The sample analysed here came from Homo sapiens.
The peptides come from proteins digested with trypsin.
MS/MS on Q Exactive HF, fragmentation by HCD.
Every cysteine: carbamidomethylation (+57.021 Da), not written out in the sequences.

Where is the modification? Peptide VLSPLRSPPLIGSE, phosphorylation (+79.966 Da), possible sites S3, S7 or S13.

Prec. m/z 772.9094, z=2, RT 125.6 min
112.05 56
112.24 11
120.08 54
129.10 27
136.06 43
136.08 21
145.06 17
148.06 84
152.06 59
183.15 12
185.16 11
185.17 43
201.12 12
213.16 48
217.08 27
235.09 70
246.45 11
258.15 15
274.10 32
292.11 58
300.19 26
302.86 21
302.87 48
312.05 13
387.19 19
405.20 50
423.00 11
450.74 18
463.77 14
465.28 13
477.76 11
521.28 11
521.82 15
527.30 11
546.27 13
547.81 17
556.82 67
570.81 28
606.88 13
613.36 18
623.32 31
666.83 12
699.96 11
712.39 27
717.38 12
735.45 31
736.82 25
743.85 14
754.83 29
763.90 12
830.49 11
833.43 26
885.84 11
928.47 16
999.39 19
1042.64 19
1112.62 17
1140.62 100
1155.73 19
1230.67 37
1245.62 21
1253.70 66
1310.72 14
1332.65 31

Answer: S7 (VLSPLRS(ph)PPLIGSE). S7 accounts for b(3) at 300.19, y(11)^2+ at 623.32 and y(11) at 1245.62, which S3 cannot do. Looking at y(2) at 235.09, b(10) at 1140.62 and b(11) at 1253.70, the match is with S7, not with S13.

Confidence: high
Annotated peaks: 148.06 is y(1) | 235.09 is y(2) | 292.11 is y(3) | 405.20 is y(4) | 712.39 is y(7) | 1245.62 is y(11) | 623.32 is y(11)^2+ | 1332.65 is y(12) | 666.83 is y(12)^2+ | 213.16 is b(2) | 300.19 is b(3) | 833.43 is b(7) | 1140.62 is b(10) | 570.81 is b(10)^2+ | 1253.70 is b(11) | 1310.72 is b(12) | 217.08 is y(2)-H2O | 274.10 is y(3)-H2O | 387.19 is y(4)-H2O | 735.45 is b(7)-H3PO4 | 465.28 is b(9)-H3PO4^2+ | 1042.64 is b(10)-H3PO4 | 521.82 is b(10)-H3PO4^2+ | 1155.73 is b(11)-H3PO4 | 606.88 is b(12)-H3PO4^2+ | 185.17 is a(2) | 1112.62 is a(10) | 763.90 is parent-H2O^2+ | 145.06 is int. GS | 201.12 is int. LS | 258.15 is int. IGS